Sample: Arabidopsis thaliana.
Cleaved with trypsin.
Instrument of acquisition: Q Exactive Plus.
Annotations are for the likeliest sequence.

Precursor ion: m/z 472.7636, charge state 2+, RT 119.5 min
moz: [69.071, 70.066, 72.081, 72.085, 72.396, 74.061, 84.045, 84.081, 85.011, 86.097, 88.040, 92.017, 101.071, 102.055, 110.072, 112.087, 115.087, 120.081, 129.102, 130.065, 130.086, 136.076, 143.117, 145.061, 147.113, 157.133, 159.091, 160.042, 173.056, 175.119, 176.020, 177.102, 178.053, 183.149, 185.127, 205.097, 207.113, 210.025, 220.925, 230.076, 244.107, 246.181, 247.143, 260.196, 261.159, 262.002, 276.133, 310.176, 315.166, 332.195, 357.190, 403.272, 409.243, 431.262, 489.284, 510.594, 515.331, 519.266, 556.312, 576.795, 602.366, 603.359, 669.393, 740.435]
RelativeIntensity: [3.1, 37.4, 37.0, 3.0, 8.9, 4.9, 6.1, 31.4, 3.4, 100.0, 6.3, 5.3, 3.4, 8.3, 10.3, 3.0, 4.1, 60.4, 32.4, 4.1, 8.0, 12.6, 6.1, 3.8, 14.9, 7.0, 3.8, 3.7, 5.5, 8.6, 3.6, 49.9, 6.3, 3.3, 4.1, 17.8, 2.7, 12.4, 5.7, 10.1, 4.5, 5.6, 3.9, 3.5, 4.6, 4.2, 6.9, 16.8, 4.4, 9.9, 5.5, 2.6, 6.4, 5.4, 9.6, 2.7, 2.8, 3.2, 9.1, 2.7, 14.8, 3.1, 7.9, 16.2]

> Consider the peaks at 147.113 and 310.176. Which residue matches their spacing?
Delta = 163.063; match: tyrosine (Y) (residue mass 163.063).

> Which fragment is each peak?
86.10	immonium L/I
120.08	immonium F
177.10	a2
72.08	immonium V
129.10	y1-H2O
84.08	immonium K-NH3
205.10	b2
310.18	y2
740.44	y6
147.11	y1
136.08	immonium Y
332.20	internal-FAL
556.31	y4
130.09	y1-NH3
669.39	y5
157.13	internal-AL-CO
276.13	b3
409.24	y3
431.26	internal-ALFV
261.16	internal-LF
185.13	internal-AL
247.14	internal-FV

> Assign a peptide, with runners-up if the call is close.
GFALFVYK
ID confidence: high, 99%
Runners-up: none in contention

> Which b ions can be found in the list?
b2 and b3.